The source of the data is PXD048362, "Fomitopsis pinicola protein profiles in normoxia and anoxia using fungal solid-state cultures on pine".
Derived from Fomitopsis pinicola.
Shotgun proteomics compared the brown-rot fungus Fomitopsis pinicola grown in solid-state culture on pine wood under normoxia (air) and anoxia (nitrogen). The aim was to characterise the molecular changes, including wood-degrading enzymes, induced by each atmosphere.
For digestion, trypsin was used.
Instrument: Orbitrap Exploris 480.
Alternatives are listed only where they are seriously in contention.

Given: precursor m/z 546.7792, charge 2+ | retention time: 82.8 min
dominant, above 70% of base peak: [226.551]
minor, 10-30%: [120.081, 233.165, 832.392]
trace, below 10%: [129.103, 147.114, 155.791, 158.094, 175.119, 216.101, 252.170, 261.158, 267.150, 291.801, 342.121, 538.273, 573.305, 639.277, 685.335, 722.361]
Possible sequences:
1. LFFFEYAR 90%
Modifications: none; Formula: C56H73N11O12; Precursor mass error: -0.2 ppm; Explained intensity: 36%; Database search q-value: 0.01; Residues whose order the peaks leave open: L1-F2, F4-A7
Peak assignments: imm(F) = 120.081, y1-NH3 = 158.094, y1 = 175.119, a2 = 233.165, b2 = 261.158, parent-NH3++ = 538.273, y5 = 685.335, y6 = 832.392